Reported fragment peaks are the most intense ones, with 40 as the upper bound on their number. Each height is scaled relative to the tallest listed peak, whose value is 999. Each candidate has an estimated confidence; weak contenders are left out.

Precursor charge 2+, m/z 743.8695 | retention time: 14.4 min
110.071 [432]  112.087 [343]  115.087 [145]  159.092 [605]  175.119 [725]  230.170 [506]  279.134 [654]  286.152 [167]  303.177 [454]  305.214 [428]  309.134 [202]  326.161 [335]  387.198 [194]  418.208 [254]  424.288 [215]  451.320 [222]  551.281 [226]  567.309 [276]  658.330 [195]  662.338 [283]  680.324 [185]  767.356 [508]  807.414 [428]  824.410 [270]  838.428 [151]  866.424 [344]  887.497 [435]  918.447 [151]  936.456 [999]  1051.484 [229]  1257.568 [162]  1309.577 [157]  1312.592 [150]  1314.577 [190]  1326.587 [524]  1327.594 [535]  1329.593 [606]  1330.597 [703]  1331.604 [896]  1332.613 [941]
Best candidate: (tmtpro)-MDESVWRPY
Estimated confidence: 0.99
Other possibilities: none
Modified residues: a TMTpro tag on the N-terminus
Theoretical neutral mass: 1485.7247 Da
Matched intensity: 36%
Bonds covered: 6 of 8
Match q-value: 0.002
Observed mass: 1485.724 Da
Residues whose order the peaks leave open: W6-R7, P8-Y9
Ions assigned:
- 112.087: immonium R-NH3
- 159.092: immonium W
- 279.134: y2
- 305.214: tag ion
- 418.208: y3-NH3
- 551.281: b2
- 680.324: b3
- 767.356: b4
- 807.414: y6
- 838.428: a5
- 866.424: b5
- 918.447: y7-H2O
- 936.456: y7
- 1051.484: y8

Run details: Sample species: Mus musculus. Experimental condition: material: hematopoietic progenitor cells; extract: total proteome; mixed genotypes: Csnk1a1 wild type, heterozygous floxed, haploinsufficient, E98V mutant; fraction: 28. Protease for the digest: trypsin. Spectra were acquired by HCD fragmentation; the instrument was Orbitrap Exploris 480.